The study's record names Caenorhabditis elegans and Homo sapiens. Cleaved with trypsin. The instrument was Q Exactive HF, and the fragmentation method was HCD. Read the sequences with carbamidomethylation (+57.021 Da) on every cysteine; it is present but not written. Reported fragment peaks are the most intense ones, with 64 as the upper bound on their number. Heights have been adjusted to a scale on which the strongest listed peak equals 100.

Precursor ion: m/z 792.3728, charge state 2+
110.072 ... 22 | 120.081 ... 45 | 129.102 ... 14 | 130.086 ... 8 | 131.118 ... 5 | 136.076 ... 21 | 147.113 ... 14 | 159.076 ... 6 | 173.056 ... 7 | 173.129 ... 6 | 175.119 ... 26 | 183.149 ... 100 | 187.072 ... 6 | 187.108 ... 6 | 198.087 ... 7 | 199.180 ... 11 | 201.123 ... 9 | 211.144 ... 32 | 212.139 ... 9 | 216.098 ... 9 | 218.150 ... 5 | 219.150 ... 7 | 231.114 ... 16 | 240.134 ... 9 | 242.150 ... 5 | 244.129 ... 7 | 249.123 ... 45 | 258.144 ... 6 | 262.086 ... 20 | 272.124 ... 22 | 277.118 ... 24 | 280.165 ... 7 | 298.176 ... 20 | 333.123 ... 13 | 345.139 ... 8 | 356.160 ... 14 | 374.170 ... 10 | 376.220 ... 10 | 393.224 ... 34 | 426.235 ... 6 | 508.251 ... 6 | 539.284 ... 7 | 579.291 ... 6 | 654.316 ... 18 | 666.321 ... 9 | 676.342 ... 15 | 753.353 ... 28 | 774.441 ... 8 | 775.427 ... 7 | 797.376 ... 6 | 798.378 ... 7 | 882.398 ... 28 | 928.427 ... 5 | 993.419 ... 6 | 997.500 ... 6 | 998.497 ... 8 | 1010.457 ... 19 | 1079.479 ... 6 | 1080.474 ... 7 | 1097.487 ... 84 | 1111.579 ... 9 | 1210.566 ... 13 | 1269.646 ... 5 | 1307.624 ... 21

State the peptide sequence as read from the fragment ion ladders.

For precursor m/z 792.3728 and charge 2+: neutral mass 1582.731 Da.

y series (read from the C-terminus; start 19.018, water plus a proton):
y1 175.119: +156.101 = R
y3 393.224: +218.105 = a gap that could be A + F
y4 508.251: +115.027 = D
y5 579.291: +71.040 = A
y6 666.321: +87.030 = S
y7 753.353: +87.032 = S
y8 882.398: +129.045 = E
y9 1010.457: +128.059 = Q
y10 1097.487: +87.030 = S
y11 1210.566: +113.079 = L/I
y12 1307.624: +97.058 = P
Gap between the last y ion and the whole peptide (MH+): 276.11 = a gap that could be E + F

b series | from N-terminus | start H+ (1.007):
b2 277.118: +276.111 = a gap that could be E + F
b3 374.170: +97.052 = P

Partial sequence: (276.111 Da)PLSQESSAD(218.105 Da)R. L = Leu or Ile.

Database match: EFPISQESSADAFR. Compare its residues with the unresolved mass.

- EF: calculated 276.111, observed 276.111
- AF: calculated 218.106, observed 218.105
Calculated mass 1582.726 Da; observed 1582.731 Da.

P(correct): 99%
Explained peaks: immonium F = 120.081; int SA = 159.076; int IS-28 = 173.129; y1 = 175.119; int PI-28 = 183.149; int AD = 187.072; int SQ-18 = 198.087; int IS = 201.123; int PI = 211.144; int SQ = 216.098; a2 = 249.123; b2 = 277.118; int PIS-18 = 280.165; int PIS = 298.176; int SQE = 345.139; b3-18 = 356.160; b3 = 374.170; y3 = 393.224; int PISQ = 426.235; y4 = 508.251; y5 = 579.291; y12^2+ = 654.316; y6 = 666.321; y7 = 753.353; y8 = 882.398; y9-17 = 993.419; y9 = 1010.457; y10-18 = 1079.479; y10-18 iso1 = 1080.474; y10 = 1097.487; y11 = 1210.566; y12 = 1307.624